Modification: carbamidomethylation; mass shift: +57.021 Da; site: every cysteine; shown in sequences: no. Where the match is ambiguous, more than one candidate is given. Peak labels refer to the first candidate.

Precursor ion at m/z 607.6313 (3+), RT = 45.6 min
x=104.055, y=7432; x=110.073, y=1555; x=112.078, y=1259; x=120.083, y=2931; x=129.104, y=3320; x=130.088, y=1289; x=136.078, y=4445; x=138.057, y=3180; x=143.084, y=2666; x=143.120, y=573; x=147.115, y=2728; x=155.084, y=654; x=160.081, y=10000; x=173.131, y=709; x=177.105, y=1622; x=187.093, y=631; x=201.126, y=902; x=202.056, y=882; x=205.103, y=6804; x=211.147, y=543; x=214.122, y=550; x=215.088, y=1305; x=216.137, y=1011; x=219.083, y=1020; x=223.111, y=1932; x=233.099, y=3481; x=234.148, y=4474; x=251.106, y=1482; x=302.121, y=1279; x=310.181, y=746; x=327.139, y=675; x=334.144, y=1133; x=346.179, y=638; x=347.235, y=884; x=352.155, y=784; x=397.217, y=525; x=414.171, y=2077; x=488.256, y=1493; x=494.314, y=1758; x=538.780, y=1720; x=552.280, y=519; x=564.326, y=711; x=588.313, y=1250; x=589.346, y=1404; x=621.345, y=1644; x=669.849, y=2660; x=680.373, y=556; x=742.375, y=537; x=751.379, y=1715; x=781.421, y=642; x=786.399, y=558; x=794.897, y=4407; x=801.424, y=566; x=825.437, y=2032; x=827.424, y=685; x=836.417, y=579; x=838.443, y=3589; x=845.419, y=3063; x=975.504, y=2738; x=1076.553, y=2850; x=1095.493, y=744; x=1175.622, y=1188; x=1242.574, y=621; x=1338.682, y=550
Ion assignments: Imm-M at 104.055; Imm-H at 110.073; Imm-F at 120.083; y1-H2O at 129.104; y1-NH3 at 130.088; Imm-Y at 136.078; y1 at 147.115; internal VT-CO at 173.131; internal VT at 201.126; a2 at 205.103; b2-H2O at 215.088; y2-H2O at 216.137; internal SY-CO at 223.111; b2 at 233.099; y2 at 234.148; internal SY at 251.106; b3-H2O at 302.121; internal YY at 327.139; internal ADF at 334.144; y3 at 347.235; internal TSY at 352.155; internal SYY at 414.171; y9++ at 488.256; y10++ at 538.780; y11++ at 588.313; y12++ at 669.849; y6 at 680.373; y13-H2O++ at 742.375; y13++ at 751.379; y7 at 781.421; y14++ at 794.897; y15-H2O++ at 836.417; y8 at 838.443; y15++ at 845.419; y9 at 975.504; y10 at 1076.553; y11 at 1175.622; y12 at 1338.682
Leading candidate: MTSYYVTHGTADFLSK
Confidence: 0.99
Precursor mass error: +14.8 ppm | Backbone bonds with an ion: 13 of 15 | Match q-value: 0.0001 | Species: Brochothrix thermosphacta | Precursor neutral mass: 1819.872 Da | Order not shown by the fragments: A11-F13

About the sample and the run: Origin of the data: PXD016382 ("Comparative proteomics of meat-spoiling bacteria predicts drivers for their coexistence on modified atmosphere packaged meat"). Experimental condition: material: bacterial cells; medium: meat simulation medium; time: exponential growth phase. Digested with trypsin. Recorded with HCD fragmentation (instrument: Q Exactive HF-X).